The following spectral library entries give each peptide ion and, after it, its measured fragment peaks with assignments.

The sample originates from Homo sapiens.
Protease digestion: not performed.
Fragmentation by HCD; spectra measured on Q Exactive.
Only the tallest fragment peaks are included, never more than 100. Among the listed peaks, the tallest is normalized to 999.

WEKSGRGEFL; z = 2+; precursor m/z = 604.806
84.045	153	Imm-E-H2O
84.081	334	Imm-K-NH3
86.097	999	Imm-L/I
87.056	52	?
101.071	86	?
102.055	224	Imm-E
104.071	324	?
110.072	174	?
120.081	471	Imm-F
122.081	424	?
129.102	762	?
130.065	181	?
131.071	81	?
132.102	371	y1
136.076	255	?
147.102	530	?
155.080	72	?
159.076	52	?
159.092	436	Imm-W
166.053	471	?
166.086	123	?
170.060	111	?
171.101	85	?
173.092	363	?
175.085	59	?
187.070	88	?
187.086	67	?
189.087	138	?
201.087	327	?
201.122	101	?
203.064	63	?
203.138	111	?
215.139	99	?
216.102	200	?
217.081	143	?
219.132	70	?
225.100	66	?
229.119	87	?
229.153	58	?
231.095	72	?
233.148	52	?
240.134	107	?
243.132	104	?
253.096	55	?
259.104	64	?
265.120	258	?
267.107	54	?
279.168	109	y2
288.135	170	a2
293.113	77	?
299.102	130	?
316.129	221	b2
427.193	64	b3-NH3
440.323	77	?
447.246	338	y8++
453.240	68	?
457.210	59	b8-NH3++
465.722	66	b8++
484.701	53	?
485.203	81	?
494.206	71	?
511.761	107	y9++
521.271	53	?
522.267	68	?
525.260	65	?
529.727	63	?
531.247	70	?
538.740	63	?
539.259	127	b9++
539.753	68	?
541.364	71	?
543.304	57	?
548.261	88	?
573.277	61	?
582.294	179	?
582.785	96	?
586.309	70	?
587.286	74	?
595.269	69	?
595.339	89	?
595.792	97	?
596.291	252	parent-NH3++
656.394	75	?
660.373	88	?
678.355	157	y6
679.350	66	?
713.375	82	?
718.441	65	?
744.385	63	b6
755.453	70	?
765.388	651	y7
893.484	760	y8
913.397	63	?
920.477	57	?
930.420	54	?
990.494	52	?
1007.439	90	?
1022.526	251	y9
1060.461	51	?
1106.567	64	?
Match confidence: 0.99

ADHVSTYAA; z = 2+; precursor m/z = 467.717
70.066	159	?
72.082	410	Imm-V
74.061	120	Imm-T
84.045	94	?
84.081	326	?
86.097	698	?
90.056	495	y1
101.071	58	?
102.055	128	?
104.071	181	?
110.072	220	Imm-H
116.071	29	?
118.086	127	?
119.082	34	?
120.081	52	?
122.081	115	?
129.102	371	?
132.102	187	?
136.076	718	Imm-Y
141.066	61	?
143.081	29	y2-H2O
147.102	38	?
155.082	69	?
158.081	32	?
159.076	111	a2
161.092	602	y2
166.053	33	?
171.076	28	?
173.092	284	?
175.108	30	?
176.092	44	?
184.097	60	?
186.076	28	?
187.071	115	b2
188.092	30	?
189.087	86	?
201.087	189	?
201.123	81	?
203.139	46	?
207.112	39	?
212.092	175	?
215.139	40	?
217.082	66	?
219.133	30	?
229.118	62	?
235.107	50	?
237.125	37	?
240.135	50	?
265.119	74	?
267.109	43	?
284.160	77	?
293.113	98	?
324.130	155	b3
334.688	34	?
355.667	35	?
356.157	37	?
364.670	44	?
373.677	196	?
387.222	28	?
395.207	37	?
401.223	36	?
405.181	41	?
409.192	37	?
410.233	32	?
417.177	40	?
417.683	52	?
423.198	191	b4
429.233	28	?
432.225	65	?
435.269	32	?
439.269	48	?
449.177	184	?
449.242	44	?
450.234	999	?
457.762	44	?
458.260	71	?
461.242	60	?
510.230	67	b5
570.287	32	?
575.257	148	?
593.268	272	b6-H2O
611.279	180	b6
614.318	29	?
664.304	51	?
670.383	40	?
682.309	37	?
690.328	32	?
702.335	28	?
703.317	33	?
708.347	33	?
717.467	31	?
728.334	47	?
732.427	53	?
733.417	47	?
738.319	67	?
746.342	81	a7
756.330	322	b7-H2O
774.341	298	b7
829.458	30	?
845.378	99	b8
Match confidence: 0.99